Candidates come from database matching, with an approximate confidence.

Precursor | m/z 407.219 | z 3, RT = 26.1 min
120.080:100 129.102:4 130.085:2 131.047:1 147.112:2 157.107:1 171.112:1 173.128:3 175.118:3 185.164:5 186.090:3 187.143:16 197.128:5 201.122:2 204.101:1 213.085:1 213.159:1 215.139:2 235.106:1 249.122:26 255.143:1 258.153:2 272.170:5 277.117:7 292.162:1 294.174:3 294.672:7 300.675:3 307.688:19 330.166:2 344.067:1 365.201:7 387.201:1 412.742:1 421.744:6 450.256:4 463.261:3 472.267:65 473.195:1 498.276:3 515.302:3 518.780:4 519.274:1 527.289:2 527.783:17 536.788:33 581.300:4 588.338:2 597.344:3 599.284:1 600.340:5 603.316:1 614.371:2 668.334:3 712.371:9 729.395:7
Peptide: FETIDVSRPR (prob. 99%)
Formula: C53H86N16O17 | Explained intensity: 83% | Protein match: WDHD1/CFT4 second beta-propeller domain-containing protein (ctf-4, Q19520) | Precursor neutral mass: 1218.635 Da | Order taken from the database: S7-R8
Assigned peaks:
120.080 100 imm. F
129.102 4 none
130.085 2 none
131.047 1 none
147.112 2 none
157.107 1 y1-18
171.112 1 none
173.128 3 none
175.118 3 y1
185.164 5 none
186.090 3 none
187.143 16 internal TI-28
197.128 5 internal TI-18
201.122 2 none
204.101 1 none
213.085 1 none
213.159 1 none
215.139 2 internal TI
235.106 1 none
249.122 26 a2
255.143 1 y2-17
258.153 2 y4^2+
272.170 5 y2
277.117 7 b2
292.162 1 none
294.174 3 none
294.672 7 none
300.675 3 none
307.688 19 y5^2+
330.166 2 internal TID
344.067 1 none
365.201 7 y6^2+
387.201 1 none
412.742 1 y7-18^2+
421.744 6 y7^2+
450.256 4 none
463.261 3 y8-18^2+
472.267 65 y8^2+
473.195 1 none
498.276 3 y4-17
515.302 3 y4
518.780 4 none
519.274 1 none
527.289 2 none
527.783 17 y9-18^2+
536.788 33 y9^2+
581.300 4 none
588.338 2 none
597.344 3 y5-17
599.284 1 none
600.340 5 none
603.316 1 none
614.371 2 y5
668.334 3 none
712.371 9 y6-17
729.395 7 y6

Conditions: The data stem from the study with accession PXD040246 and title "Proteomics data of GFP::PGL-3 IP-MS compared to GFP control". Organism: Caenorhabditis elegans. Experimental condition: material: embryos; treatment: heat stress (26 °C); extract: GFP-Trap immunoprecipitation. Protease for the digest: trypsin. Note that the data were acquired on Orbitrap Exploris 480 with HCD fragmentation.